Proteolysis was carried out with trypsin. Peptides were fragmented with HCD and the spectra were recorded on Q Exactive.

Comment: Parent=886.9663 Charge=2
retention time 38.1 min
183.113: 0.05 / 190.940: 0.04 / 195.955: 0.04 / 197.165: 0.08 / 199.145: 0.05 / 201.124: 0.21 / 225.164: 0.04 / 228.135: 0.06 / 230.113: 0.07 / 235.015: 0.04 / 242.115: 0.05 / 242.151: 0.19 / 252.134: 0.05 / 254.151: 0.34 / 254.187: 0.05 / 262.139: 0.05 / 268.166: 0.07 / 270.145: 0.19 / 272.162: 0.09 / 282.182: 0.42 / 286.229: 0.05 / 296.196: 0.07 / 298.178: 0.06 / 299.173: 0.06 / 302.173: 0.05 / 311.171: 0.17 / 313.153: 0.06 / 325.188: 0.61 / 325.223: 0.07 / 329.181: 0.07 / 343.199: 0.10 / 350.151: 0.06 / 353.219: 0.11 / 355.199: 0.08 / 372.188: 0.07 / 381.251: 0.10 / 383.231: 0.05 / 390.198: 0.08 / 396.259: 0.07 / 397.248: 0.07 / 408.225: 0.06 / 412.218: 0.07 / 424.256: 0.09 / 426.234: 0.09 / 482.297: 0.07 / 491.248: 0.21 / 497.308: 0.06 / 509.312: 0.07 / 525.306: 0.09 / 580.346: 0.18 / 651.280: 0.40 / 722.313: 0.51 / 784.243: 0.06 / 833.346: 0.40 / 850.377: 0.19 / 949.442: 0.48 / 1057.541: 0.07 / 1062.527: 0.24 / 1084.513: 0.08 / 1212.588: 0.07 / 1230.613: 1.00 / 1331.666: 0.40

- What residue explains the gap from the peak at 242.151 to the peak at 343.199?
  The difference is 101.048, which corresponds to threonine (T), residue mass 101.048.

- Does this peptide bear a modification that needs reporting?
  Yes, list carbamidomethylation on C13.

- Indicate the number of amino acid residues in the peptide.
  A total of 17 residues.

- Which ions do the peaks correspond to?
  1230.613: y11
325.188: b4-H2O
722.313: y6
949.442: y8
282.182: internal PAI
833.346: y7-NH3
1331.666: y12
651.280: y5
254.151: internal ATV-H2O
1062.527: y9
201.124: internal TV
491.248: y4
850.377: y7
242.151: b3
270.145: internal TPA
580.346: internal PAIVQA
343.199: b4
381.251: internal PAIV
272.162: internal ATV
525.306: b6-H2O
424.256: b5-H2O
390.198: y3
372.188: y3-H2O
230.113: internal TQ
509.312: internal PAIVQ
298.178: internal VTP
228.135: internal VQ
299.173: internal VQA
383.231: internal TPAI
262.139: y2
302.173: internal TVT
252.134: internal TPA-H2O
183.113: internal TV-H2O

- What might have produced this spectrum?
  1. GIATVTPAIVQAC(+57.02)TQDK [high, 99%]

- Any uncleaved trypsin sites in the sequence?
  None.